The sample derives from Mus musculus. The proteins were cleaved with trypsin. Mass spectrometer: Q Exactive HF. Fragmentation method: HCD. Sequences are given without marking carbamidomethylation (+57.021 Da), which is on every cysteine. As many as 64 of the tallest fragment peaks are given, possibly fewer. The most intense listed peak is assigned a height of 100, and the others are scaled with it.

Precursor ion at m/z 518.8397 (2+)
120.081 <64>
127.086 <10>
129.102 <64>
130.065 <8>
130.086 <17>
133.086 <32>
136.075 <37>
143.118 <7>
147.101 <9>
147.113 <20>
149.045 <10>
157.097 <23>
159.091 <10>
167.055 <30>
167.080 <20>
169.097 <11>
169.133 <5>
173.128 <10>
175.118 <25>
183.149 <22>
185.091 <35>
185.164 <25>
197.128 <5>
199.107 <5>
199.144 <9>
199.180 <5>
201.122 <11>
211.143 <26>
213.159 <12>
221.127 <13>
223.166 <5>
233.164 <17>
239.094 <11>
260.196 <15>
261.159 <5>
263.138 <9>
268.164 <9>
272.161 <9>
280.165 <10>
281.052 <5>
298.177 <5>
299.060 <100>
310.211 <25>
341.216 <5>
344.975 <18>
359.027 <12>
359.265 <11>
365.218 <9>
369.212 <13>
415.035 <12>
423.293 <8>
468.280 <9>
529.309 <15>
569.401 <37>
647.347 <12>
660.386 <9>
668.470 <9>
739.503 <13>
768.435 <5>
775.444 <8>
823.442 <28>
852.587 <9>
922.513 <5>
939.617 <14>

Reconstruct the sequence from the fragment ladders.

With a charge of 2+, the precursor at m/z 518.8397 amounts to 1035.665 Da as a neutral molecule.

Here is the y series, read from the C-terminus and starting from water plus a proton (19.018):
y1 147.113: +128.095 = K
y2 260.196: +113.083 = L/I
y3 359.265: +99.069 = V
y5 569.401: +210.136 = possibly L/I + P (order not shown)
y6 668.470: +99.069 = V
y7 739.503: +71.033 = A
y8 852.587: +113.084 = L/I
y9 939.617: +87.030 = S
From the last y ion to the whole peptide (MH+): 97.06 = P

Reading from the N-terminal end, the b series starts at a proton (1.007):
b2 185.091: +184.084 = possibly P + S (order not shown)
b3 298.177: +113.086 = L/I
b4 369.212: +71.035 = A
b5 468.280: +99.068 = V

The steps fix PSLAV[210.136]VLK, where a mass stands for residues that they leave open. Any L could be I.

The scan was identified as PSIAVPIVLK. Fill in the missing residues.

210.136 = PI (calculated 210.137)
Calculated mass 1035.669 Da; observed 1035.665 Da.

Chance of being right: 0.99
Marked peaks:
| m/z | ion |
|---|---|
| 129.102 | y1-H2O |
| 130.086 | y1-NH3 |
| 147.113 | y1 |
| 157.097 | a2 |
| 167.080 | b2-H2O |
| 185.091 | b2 |
| 260.196 | y2 |
| 268.164 | internal AVP |
| 272.161 | internal SIA |
| 280.165 | b3-H2O |
| 298.177 | b3 |
| 310.211 | internal VPI |
| 341.216 | a4 |
| 359.265 | y3 |
| 369.212 | b4 |
| 423.293 | internal PIVL |
| 468.280 | b5 |
| 569.401 | y5 |
| 668.470 | y6 |
| 739.503 | y7 |
| 852.587 | y8 |
| 939.617 | y9 |